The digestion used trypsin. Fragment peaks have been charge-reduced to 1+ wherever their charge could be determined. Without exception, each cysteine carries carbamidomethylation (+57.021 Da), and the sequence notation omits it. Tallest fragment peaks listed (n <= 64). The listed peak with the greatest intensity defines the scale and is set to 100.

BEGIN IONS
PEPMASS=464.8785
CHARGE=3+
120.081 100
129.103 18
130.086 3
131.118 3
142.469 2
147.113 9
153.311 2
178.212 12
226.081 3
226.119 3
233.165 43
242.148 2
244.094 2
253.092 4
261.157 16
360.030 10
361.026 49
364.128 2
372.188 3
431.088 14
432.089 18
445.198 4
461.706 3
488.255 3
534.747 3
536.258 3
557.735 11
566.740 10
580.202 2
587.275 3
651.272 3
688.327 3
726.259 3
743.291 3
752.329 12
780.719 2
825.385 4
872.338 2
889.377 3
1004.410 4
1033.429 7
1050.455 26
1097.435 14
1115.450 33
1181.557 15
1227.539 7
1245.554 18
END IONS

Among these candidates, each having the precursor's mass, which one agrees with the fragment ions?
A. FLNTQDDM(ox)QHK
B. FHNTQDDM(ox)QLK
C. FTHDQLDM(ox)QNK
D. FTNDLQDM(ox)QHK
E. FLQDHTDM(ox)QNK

E, FLQDHTDM(ox)QNK. Count of matched b and y ions: 4 for A, 2 for B, 7 for C, 2 for D and 10 for E.

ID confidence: very high, 99%
Fragment annotation: 120.081 Imm-F | 129.103 y1-H2O+ | 130.086 y1-NH3+ | 147.113 y1+ | 233.165 a2+ | 242.148 internal-LQ | 244.094 internal-QD | 253.092 internal-DH | 261.157 b2+ | 372.188 b3-NH3+ | 445.198 y7++ | 536.258 y4+ | 557.735 b9-H2O++ | 566.740 b9++ | 587.275 y5-CH4SO+ | 651.272 y5+ | 688.327 y6-CH4SO+ | 752.329 y6+ | 825.385 y7-CH4SO+ | 889.377 y7+ | 1004.410 b8+ | 1115.450 b9-NH3+ | 1181.557 y10-CH4SO+ | 1227.539 y10-H2O+ | 1245.554 y10+